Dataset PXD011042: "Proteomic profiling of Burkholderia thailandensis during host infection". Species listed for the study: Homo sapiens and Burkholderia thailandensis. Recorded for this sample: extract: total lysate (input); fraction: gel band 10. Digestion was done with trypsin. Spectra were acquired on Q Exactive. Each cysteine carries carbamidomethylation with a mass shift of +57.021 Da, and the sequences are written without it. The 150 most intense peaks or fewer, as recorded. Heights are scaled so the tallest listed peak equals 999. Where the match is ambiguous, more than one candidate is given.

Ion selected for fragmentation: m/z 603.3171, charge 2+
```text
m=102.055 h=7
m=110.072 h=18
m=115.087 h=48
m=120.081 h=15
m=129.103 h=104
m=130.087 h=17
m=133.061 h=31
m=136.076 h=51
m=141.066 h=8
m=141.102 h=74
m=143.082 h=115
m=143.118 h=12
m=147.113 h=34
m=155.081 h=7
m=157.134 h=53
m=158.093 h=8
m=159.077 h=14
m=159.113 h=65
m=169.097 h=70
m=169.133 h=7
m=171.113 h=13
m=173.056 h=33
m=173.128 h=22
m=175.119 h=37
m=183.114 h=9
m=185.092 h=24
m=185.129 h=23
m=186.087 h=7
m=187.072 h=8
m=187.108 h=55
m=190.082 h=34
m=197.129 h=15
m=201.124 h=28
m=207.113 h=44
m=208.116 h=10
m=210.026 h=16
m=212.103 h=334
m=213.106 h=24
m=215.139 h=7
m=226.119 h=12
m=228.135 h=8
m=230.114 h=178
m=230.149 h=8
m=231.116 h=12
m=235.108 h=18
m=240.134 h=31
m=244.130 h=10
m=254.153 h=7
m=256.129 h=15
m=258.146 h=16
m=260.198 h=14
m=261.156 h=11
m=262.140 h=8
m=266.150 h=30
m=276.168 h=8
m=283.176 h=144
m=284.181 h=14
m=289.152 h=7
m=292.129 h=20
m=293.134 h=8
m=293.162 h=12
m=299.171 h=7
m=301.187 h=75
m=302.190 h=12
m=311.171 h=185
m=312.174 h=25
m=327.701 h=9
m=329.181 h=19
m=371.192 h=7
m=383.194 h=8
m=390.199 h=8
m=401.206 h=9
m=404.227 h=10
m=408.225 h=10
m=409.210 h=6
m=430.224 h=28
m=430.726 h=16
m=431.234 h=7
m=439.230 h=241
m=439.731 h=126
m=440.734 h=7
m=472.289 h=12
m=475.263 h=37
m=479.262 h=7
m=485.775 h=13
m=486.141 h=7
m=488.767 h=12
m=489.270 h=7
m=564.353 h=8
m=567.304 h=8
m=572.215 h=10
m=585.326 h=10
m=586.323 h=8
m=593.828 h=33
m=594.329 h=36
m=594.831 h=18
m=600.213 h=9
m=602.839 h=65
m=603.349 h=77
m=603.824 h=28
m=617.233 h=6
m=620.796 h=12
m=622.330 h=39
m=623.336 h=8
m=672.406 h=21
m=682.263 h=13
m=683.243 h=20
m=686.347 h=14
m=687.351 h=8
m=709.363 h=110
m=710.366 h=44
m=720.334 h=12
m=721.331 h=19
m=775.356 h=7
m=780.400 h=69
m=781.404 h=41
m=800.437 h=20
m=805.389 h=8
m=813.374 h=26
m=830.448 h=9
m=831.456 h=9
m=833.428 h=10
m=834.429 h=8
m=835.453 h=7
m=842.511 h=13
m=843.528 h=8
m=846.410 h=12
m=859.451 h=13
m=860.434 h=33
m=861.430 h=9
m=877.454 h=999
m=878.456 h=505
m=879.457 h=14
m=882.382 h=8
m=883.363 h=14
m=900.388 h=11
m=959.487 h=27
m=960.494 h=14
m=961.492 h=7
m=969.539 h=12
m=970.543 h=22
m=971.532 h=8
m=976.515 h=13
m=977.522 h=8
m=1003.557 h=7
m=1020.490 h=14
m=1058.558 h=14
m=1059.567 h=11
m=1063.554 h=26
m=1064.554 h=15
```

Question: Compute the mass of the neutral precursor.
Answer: 1204.620 Da, the result of (m/z minus 1.00728) times 2.

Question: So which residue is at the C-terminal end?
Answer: R = arginine.

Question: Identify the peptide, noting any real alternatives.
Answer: AASVPASFAQTR (near certain)

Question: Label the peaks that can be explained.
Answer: {"175.119": "y_1", "276.168": "y_2", "404.227": "y_3", "475.263": "y_4", "622.330": "y_5", "709.363": "y_6", "780.400": "y_7", "877.454": "y_8", "439.230": "y_8++", "976.515": "y_9", "488.767": "y_9++", "1063.554": "y_10", "143.082": "b_2", "230.114": "b_3", "329.181": "b_4", "158.093": "y_1-NH3", "860.434": "y_8-NH3", "430.224": "y_8-H2O++", "959.487": "y_9-NH3", "212.103": "b_3-H2O", "311.171": "b_4-H2O", "408.225": "b_5-H2O", "479.262": "b_6-H2O", "115.087": "a_2", "301.187": "a_4", "141.066": "internal-AS-H2O", "141.102": "internal-PA-CO", "159.077": "internal-AS", "159.113": "internal-SV-CO", "169.097": "internal-PA", "169.133": "internal-VP-CO", "187.108": "internal-SV", "197.129": "internal-VP", "207.113": "internal-SF-CO", "235.108": "internal-SF", "240.134": "internal-ASV-H2O", "256.129": "internal-PAS", "258.146": "internal-ASV", "120.081": "imm. F", "208.116": "internal-SF-CO isotope", "213.106": "b_3-H2O isotope", "231.116": "b_3 isotope", "302.190": "a_4 isotope", "312.174": "b_4-H2O isotope", "430.726": "y_8-H2O++ isotope", "439.731": "y_8++ isotope", "489.270": "y_9++ isotope", "623.336": "y_5 isotope", "710.366": "y_6 isotope", "781.404": "y_7 isotope", "861.430": "y_8-NH3 isotope", "878.456": "y_8 isotope", "879.457": "y_8 2nd isotope", "960.494": "y_9-NH3 isotope", "961.492": "y_9-NH3 2nd isotope", "977.522": "y_9 isotope", "1064.554": "y_10 isotope"}

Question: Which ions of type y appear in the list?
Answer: y1, y2, y3, y4, y5, y6, y7, y8, y9 and y10.

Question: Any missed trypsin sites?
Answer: No missed sites.